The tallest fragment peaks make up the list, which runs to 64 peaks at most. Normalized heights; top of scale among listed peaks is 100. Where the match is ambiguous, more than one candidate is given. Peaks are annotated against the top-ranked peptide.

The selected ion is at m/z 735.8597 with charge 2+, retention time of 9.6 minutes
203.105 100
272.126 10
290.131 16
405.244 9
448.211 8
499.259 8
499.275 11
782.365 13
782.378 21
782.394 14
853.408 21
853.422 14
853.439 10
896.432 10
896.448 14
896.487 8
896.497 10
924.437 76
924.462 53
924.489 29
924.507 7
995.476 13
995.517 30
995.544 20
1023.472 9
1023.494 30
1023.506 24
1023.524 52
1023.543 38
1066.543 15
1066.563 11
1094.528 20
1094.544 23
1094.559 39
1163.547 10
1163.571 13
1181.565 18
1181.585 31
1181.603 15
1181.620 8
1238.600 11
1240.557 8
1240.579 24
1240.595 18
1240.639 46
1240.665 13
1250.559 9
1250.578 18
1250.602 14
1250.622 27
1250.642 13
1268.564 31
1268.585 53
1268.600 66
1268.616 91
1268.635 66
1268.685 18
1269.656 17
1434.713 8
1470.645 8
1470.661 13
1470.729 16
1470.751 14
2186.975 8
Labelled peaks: 203.105: y2, 272.126: y3-H2O, 290.131: y3, 448.211: y5, 499.259: b5, 782.378: b8, 853.422: b9, 896.448: a10, 924.462: b10, 995.517: a11, 1023.524: b11, 1066.563: a12, 1094.559: b12, 1163.571: b13-H2O, 1181.585: b13, 1240.579: y13-NH3, 1240.639: a14, 1250.622: b14-H2O, 1268.616: b14, 1470.729: prec
Interpretation: AAAERPGEAAVASSPS
ID confidence: 99%
Chemical formula: C60H99N19O24; Calculated monoisotopic mass: 1469.7110 Da; Explained intensity: 42%; Cleavages seen: 8 of 15; Source protein: Myristoylated alanine-rich C-kinase substrate (MARCKS, P29966)

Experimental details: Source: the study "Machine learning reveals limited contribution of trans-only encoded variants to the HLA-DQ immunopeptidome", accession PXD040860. Sample species: Homo sapiens. Sample conditions: run type: fraction series; strain: IHW09090; material: HLA-homozygous B lymphoblastoid cells; medium: RPMI with 15% fetal bovine serum and sodium pyruvate; extract: HLA-DQ-bound peptides (SPVL3 antibody affinity eluate); fraction: RP-HPLC fraction 14. Data were acquired on peptides that had not been treated with a protease. The instrument in this experiment was TripleTOF 5600.